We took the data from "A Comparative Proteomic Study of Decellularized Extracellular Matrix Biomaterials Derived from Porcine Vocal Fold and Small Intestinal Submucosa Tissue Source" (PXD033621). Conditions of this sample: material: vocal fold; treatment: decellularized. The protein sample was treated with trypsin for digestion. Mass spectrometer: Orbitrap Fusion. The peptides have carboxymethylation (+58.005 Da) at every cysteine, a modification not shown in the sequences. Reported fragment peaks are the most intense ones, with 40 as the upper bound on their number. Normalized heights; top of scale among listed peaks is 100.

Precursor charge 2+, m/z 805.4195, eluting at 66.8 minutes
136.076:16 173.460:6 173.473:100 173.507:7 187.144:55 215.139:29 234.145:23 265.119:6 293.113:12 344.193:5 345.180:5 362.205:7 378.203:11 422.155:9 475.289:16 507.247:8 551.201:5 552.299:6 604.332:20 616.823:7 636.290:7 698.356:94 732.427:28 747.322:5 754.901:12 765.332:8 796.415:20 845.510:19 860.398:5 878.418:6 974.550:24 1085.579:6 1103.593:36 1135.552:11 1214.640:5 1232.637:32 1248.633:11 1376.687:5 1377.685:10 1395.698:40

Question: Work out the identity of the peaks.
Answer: y11^2 at 698.356, a2 at 187.144, y11 at 1395.698, y9 at 1103.593, y10 at 1232.637, b2 at 215.139, y6 at 732.427, y8 at 974.550, y2 at 234.145, y5 at 604.332, precursor-18^2 at 796.415, y7 at 845.510, y4 at 475.289, immonium Y at 136.076, YE internal at 293.113, y12^2 at 754.901, b3 at 378.203, b10 at 1248.633, b9 at 1135.552, y11-18 at 1377.685, YEE internal at 422.155, b4 at 507.247, b6 at 765.332, y10^2 at 616.823, b5 at 636.290, y3 at 362.205, y9^2 at 552.299, b7 at 878.418, y9-18 at 1085.579, YE-28 internal at 265.119, b11 at 1376.687, b6-18 at 747.322, y10-18 at 1214.640, YEEE internal at 551.201, y3-18 at 344.193, b7-18 at 860.398, y3-17 at 345.180

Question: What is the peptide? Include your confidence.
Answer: {"TLYEEELKELQSK": "99%"}

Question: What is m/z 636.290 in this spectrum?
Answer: Ion: b5. m/z: 636.290. Corresponds to the first 5 residues (TLYEE), charge 1+.

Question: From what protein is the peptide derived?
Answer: Keratin, type II cytoskeletal 7 (A0A8D0WWS4), residues 230 to 242; the same sequence is also encoded elsewhere (other genes: 6).